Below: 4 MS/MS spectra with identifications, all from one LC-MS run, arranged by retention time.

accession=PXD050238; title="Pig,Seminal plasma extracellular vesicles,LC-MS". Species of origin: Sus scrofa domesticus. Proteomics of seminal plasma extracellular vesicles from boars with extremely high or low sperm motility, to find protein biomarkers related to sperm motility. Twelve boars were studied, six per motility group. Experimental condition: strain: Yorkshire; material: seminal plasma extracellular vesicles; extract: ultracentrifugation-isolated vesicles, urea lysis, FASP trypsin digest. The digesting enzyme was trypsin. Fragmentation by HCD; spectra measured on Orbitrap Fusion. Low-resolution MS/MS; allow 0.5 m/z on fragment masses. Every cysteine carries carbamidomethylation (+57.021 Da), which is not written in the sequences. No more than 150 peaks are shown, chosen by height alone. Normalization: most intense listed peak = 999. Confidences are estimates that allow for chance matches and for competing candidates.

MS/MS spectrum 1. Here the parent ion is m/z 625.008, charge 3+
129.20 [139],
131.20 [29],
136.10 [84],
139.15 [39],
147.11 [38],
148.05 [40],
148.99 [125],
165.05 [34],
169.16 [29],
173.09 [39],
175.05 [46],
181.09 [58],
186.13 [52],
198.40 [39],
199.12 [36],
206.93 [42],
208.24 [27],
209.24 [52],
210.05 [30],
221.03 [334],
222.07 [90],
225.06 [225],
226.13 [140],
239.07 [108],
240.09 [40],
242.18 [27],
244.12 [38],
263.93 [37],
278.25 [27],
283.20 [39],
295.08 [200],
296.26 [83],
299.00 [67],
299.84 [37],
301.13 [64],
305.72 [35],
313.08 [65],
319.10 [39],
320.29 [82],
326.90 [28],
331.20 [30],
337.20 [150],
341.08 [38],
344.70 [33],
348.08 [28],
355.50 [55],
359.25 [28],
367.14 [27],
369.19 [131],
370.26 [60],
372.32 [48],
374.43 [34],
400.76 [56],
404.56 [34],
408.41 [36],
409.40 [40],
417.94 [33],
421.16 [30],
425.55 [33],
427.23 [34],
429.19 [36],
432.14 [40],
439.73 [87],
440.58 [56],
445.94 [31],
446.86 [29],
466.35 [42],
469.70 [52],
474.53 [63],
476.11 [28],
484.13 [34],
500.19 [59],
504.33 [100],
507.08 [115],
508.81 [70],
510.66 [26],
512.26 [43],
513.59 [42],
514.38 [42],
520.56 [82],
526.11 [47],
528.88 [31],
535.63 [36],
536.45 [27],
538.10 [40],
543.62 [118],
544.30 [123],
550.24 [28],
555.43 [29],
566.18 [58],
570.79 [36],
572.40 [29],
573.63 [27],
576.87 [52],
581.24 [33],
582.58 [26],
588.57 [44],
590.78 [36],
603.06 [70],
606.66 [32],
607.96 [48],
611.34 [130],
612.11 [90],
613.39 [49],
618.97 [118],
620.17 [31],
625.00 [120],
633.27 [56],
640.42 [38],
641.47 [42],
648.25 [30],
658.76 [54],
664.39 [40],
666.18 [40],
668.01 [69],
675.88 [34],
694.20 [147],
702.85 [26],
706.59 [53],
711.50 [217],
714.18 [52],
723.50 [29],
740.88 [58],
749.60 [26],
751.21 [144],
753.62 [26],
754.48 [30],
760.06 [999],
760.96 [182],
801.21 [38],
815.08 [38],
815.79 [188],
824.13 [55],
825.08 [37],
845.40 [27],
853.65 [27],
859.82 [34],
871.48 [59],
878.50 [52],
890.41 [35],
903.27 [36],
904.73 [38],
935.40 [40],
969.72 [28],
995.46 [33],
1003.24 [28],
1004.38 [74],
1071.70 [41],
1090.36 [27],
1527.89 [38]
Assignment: EPQPSLSQKPQQRPPR
Confidence: 0.99
Other candidates: none in contention
Share of listed intensity explained: 22%
Peak assignments:
ion	m/z
y13(2+)	760.06
y12(2+)	711.50
b3-H2O	337.20
y13-H2O(2+)	751.21
y3	369.19
p-H2O(3+)	618.97
y13(3+)	507.08
y7(2+) or y11-H2O(3+)	439.73
y7	878.50
y1	175.05
a2	199.12
b9	995.46

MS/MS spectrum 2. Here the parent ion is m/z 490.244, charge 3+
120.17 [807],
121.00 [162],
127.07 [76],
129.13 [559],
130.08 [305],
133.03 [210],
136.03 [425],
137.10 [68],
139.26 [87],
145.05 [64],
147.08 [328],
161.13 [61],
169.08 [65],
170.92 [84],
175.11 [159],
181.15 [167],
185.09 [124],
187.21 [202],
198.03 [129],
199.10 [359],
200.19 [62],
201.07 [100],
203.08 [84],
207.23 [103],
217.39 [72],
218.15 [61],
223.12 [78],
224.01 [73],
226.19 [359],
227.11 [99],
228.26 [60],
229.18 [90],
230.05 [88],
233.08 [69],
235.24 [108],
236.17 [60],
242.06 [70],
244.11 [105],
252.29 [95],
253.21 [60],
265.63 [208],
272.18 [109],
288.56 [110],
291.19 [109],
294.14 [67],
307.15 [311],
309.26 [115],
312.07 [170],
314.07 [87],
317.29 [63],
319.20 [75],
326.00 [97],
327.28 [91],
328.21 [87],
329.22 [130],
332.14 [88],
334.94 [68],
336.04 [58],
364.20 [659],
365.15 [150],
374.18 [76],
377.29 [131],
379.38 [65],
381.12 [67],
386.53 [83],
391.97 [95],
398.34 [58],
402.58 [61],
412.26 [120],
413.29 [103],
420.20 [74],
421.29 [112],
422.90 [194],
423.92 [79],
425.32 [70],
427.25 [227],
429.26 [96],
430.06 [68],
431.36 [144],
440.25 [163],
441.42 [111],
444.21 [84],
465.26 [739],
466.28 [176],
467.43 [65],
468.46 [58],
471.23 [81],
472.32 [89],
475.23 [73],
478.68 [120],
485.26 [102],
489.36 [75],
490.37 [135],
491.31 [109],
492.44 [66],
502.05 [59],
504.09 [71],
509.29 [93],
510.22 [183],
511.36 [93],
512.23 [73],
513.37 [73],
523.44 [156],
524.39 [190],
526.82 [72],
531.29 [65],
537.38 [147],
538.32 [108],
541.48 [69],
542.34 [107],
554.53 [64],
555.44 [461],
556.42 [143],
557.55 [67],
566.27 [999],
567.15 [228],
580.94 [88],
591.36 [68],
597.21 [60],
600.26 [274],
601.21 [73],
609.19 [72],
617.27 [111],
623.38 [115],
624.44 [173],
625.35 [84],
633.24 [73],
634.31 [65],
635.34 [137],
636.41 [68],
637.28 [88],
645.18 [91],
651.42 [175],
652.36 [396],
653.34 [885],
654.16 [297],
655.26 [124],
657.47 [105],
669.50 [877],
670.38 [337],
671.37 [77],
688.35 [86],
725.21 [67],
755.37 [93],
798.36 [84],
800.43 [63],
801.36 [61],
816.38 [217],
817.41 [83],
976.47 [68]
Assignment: KPTIDNFSTTGCK
Confidence: 0.99
Other candidates: none in contention
Share of listed intensity explained: 41%
Peak assignments:
ion	m/z
y5	566.27
y6	653.34
b6	669.50
F immonium	120.17
y4	465.26
y3	364.20
y1-H2O	129.13
b5	555.44
b2	226.19
b6 iso1	670.38
y1	147.08
y2	307.15
y6 iso1	654.16
y5 iso1	567.15
b7	816.38
y4 iso1	466.28
b6-H2O	651.42
b4	440.25
y3 iso1	365.15
b5-H2O	537.38
b5 iso1	556.42
b3-H2O	309.26
b3 or y6(2+)	327.28
b7 iso1	817.41
y7	800.43

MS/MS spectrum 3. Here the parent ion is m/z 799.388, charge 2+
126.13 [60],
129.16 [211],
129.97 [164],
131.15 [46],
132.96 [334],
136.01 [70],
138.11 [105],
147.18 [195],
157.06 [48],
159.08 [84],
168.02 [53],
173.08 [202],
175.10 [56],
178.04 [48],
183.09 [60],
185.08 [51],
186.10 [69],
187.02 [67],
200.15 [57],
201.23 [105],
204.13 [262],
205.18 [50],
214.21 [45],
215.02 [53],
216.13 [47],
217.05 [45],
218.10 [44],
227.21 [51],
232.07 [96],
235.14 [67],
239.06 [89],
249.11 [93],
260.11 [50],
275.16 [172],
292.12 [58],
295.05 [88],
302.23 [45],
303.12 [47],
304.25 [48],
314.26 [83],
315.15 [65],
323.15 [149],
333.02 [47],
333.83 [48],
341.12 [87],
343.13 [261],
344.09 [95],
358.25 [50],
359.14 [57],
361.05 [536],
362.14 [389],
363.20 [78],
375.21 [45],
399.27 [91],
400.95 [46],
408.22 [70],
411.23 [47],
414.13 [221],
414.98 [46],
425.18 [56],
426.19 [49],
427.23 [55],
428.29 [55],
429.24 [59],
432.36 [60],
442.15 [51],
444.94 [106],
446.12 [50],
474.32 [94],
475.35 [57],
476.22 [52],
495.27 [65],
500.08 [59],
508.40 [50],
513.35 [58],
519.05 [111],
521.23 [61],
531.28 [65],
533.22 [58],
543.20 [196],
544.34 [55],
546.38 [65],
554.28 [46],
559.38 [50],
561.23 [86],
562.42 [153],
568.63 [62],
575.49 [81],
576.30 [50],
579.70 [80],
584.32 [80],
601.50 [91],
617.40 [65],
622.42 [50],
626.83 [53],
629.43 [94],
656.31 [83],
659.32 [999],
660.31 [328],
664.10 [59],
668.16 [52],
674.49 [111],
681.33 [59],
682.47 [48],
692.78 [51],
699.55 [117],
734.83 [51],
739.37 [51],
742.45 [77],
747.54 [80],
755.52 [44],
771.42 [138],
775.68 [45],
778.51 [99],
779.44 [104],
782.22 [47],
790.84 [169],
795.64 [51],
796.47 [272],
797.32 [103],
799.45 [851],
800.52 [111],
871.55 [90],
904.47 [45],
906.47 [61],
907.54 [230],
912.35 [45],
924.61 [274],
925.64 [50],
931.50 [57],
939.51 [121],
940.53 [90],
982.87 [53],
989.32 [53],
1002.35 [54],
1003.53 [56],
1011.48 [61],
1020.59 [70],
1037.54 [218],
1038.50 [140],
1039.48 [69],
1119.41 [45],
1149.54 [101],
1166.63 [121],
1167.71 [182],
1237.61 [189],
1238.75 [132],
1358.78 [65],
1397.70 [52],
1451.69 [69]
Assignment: EACAELQHPSLSGAK
Confidence: 0.98
Other candidates: none in contention
Share of listed intensity explained: 37%
Peak assignments:
ion	m/z
y7	659.32
b3	361.05
y7 iso1	660.31
y9	924.61
y8	796.47
b3-H2O	343.13
b4-H2O	414.13
y10	1037.54
a2	173.08
b5-H2O	543.20
y1	147.18
y12	1237.61
y3	275.16
y6 or b10(2+)	562.42
y10 iso1	1038.50
y12 iso1	1238.75
y11	1166.63
b8	939.51
y13(2+)	699.55
y8 iso1	797.32
y11-NH3	1149.54
b8 iso1	940.53
b5	561.23
b6-H2O	656.31
y9-H2O	906.47
b2-H2O	183.09
a5	533.22
y2-H2O	200.15
y13	1397.70
y9 iso1	925.64
a3	333.02
b4-H2O iso1	414.98
y2	218.10

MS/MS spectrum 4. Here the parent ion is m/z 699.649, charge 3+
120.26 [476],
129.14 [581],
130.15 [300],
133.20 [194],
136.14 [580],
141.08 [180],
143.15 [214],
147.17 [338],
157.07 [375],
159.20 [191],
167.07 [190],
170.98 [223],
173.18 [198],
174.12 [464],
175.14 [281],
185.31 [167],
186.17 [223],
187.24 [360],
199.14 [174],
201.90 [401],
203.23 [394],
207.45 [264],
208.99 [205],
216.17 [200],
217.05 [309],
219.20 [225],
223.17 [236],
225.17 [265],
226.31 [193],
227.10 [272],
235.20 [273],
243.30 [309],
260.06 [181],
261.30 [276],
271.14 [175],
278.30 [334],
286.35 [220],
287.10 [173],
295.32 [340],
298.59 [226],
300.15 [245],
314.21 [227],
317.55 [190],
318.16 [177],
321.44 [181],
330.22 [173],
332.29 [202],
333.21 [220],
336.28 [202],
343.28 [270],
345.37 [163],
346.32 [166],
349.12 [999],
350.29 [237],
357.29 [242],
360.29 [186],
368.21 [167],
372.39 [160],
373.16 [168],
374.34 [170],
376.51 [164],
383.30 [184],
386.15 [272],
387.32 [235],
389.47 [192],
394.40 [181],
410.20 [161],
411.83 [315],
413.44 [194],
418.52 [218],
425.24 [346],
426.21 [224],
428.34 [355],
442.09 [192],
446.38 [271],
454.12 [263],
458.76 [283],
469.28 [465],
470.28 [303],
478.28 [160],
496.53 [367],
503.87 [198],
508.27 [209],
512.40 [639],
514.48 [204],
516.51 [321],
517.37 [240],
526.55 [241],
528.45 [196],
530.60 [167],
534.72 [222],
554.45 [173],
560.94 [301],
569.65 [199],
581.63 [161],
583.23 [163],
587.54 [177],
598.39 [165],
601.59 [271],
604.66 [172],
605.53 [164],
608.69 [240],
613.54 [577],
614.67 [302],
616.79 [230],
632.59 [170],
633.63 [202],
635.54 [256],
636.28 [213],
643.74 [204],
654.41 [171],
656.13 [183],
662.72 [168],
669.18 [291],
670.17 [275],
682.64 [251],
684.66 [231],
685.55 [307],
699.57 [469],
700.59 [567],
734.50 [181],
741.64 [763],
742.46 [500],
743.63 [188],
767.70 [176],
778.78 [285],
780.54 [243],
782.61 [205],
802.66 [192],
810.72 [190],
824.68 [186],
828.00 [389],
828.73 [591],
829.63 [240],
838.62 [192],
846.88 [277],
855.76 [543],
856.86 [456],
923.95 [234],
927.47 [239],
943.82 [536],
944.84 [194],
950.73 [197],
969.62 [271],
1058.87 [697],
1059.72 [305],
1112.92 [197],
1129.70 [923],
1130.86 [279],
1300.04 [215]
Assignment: NSFFSSQGIADDSGATSFMK
Confidence: 0.99
Other candidates: none in contention
Share of listed intensity explained: 23%
Peak assignments:
ion	m/z
y11	1129.70
y7	741.64
y10	1058.87
y4	512.40
y8	828.73
y5	613.54
b8	855.76
y9	943.82
F immonium	120.26
b4	496.53
y3	425.24
y1	147.17
y2	278.30
y10 iso1	1059.72
y5 iso1	614.67
y11 iso1	1130.86
b12(2+)	635.54
b7-H2O	780.54
y8 iso1	829.63
y6	684.66
y9 iso1	944.84
a3	321.44